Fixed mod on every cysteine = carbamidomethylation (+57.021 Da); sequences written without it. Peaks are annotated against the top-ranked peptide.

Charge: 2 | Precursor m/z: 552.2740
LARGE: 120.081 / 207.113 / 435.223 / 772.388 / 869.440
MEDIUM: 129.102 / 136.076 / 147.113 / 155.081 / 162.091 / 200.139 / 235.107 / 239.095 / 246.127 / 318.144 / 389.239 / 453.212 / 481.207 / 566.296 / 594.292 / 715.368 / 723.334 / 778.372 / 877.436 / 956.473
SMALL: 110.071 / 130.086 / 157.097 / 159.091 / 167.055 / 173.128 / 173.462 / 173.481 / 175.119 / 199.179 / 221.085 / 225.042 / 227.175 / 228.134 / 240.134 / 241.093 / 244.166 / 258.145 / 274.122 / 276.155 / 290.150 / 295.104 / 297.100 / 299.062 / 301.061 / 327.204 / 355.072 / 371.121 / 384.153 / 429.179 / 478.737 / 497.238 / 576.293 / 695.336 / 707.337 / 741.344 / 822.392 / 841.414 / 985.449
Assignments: 120.08 = imm. F | 129.10 = y1-H2O | 130.09 = y1-NH3 | 136.08 = imm. Y | 147.11 = y1 | 155.08 = internal PG | 207.11 = a2 | 235.11 = b2 | 258.15 = y2-H2O | 276.16 = y2 | 318.14 = internal PGY | 384.15 = internal GYY | 389.24 = y3 | 435.22 = y7²⁺ | 478.74 = y8²⁺ | 481.21 = internal PGYY | 497.24 = internal GYYL | 594.29 = internal PGYYL | 715.37 = y5 | 723.33 = internal PGYYLE | 772.39 = y6 | 869.44 = y7 | 956.47 = y8
Candidate: FSPGYYLEK [near certain]
Theoretical neutral mass: 1102.5335 Da
Explained intensity: 68%
Bond coverage: 7 of 8
Precursor neutral mass: 1102.533 Da
Order taken from the database: none

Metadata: The sample is from Mus musculus. Sample conditions: material: liver tissue; health: hepatocellular carcinoma. Digestion of the proteins employed trypsin. Peptides were fragmented with HCD and the spectra were recorded on Orbitrap Fusion.